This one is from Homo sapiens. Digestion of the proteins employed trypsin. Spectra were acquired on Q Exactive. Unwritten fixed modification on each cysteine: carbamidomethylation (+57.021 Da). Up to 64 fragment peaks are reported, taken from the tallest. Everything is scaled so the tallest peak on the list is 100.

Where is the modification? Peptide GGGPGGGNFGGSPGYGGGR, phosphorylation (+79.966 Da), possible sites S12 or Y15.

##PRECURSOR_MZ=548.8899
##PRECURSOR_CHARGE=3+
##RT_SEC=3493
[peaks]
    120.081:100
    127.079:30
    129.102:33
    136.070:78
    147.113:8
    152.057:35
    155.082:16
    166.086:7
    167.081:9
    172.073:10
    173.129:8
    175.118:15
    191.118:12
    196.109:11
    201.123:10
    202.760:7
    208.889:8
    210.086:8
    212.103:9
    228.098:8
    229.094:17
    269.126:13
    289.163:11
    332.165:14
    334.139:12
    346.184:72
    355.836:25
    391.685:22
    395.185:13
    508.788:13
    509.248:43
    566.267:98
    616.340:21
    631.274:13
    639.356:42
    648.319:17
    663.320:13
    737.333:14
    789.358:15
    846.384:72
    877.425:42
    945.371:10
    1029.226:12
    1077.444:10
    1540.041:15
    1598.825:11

Answer: S12 (GGGPGGGNFGGS(+79.97)PGYGGGR). The assignment to S12 agrees with y7^2+ at 332.165, y5 at 509.248 and y6 at 566.267, while the assignment to Y15 does not.

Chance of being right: 99%
Ion assignments: 175.118 (y1); 289.163 (y3); 346.184 (y4); 509.248 (y5); 566.267 (y6); 663.320 (y7); 332.165 (y7^2+); 172.073 (b3); 269.126 (b4); 789.358 (y9-H3PO4); 395.185 (y9-H3PO4^2+); 846.384 (y10-H3PO4); 155.082 (int. GP); 212.103 (int. GGP); 229.094 (int. GGN); 120.081 (immonium F)